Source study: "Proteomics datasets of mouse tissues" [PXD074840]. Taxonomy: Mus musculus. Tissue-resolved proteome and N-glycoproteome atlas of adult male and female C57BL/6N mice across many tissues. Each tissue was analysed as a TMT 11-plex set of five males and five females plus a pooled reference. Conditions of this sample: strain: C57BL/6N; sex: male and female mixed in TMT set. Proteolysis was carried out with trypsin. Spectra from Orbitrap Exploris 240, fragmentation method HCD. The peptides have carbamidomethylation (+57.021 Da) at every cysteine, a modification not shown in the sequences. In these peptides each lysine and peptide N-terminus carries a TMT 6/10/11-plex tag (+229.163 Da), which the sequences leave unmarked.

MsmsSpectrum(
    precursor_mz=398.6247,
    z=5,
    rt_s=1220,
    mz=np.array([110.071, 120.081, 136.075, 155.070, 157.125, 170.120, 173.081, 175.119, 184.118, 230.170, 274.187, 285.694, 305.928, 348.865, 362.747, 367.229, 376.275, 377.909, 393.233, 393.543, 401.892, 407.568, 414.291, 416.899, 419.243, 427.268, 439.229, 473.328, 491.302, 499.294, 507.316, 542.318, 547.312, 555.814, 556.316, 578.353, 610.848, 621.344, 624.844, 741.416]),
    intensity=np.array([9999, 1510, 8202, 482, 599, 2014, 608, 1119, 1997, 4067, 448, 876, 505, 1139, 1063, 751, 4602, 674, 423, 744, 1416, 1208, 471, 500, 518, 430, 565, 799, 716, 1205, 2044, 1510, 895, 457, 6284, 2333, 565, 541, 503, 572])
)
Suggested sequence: HKESGNHYAMK [99%]
Elemental formula: C79[13C]12H144N21[15N]3O23S
Error: +0.0 ppm
Share of listed intensity explained: 70%
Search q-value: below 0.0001
Protein match: cAMP-dependent protein kinase catalytic subunit alpha (Prkaca, P05132)
Taxon: Mus musculus
Measured neutral mass: 1988.087 Da
Order not shown by the fragments: S4-G5
What each peak is:
376.275 y1 +K
507.316 y2 +M
578.353 y3 +A
741.416 y4 +Y
367.229 b1 +H
184.118 b1²⁺
362.747 b2²⁺ +K
427.268 b3²⁺ +E
499.294 b5²⁺ +SG
556.316 b6²⁺ +N
624.844 b7²⁺ +H
416.899 b7³⁺
547.312 b6-H2O²⁺
110.071 imm. H
136.075 imm. Y
230.170 intact tag